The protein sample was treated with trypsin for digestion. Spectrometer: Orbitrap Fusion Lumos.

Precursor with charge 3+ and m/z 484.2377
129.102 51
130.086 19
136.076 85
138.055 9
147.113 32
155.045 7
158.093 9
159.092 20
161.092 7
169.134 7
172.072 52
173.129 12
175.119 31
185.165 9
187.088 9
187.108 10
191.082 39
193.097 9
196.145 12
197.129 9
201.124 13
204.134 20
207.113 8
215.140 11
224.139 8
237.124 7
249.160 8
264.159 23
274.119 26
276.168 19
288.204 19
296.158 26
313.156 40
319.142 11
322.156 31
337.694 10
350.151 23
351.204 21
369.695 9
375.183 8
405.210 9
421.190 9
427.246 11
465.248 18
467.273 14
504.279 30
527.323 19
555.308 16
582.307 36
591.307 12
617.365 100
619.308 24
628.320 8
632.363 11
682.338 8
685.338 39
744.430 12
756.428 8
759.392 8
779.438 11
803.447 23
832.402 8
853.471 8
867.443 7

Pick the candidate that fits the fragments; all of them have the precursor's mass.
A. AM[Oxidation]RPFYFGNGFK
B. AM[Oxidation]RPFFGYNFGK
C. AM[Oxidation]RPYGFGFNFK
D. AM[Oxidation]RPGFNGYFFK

AM[Oxidation]RPFFGYNFGK, option B.

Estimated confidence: high
Peak assignments: 136.08 = immonium Y | 129.10 = y1-H2O | 685.34 = y6 | 191.08 = a2 | 147.11 = y1 | 619.31 = b5 | 351.20 = y3 | 204.13 = y2 | 130.09 = y1-NH3 | 465.25 = y4 | 555.31 = b5-CH4SO | 591.31 = a5 | 319.14 = internal NFG | 187.11 = y2-NH3 | 759.39 = b7-CH4SO | 628.32 = y5 | 832.40 = y7 | 375.18 = b3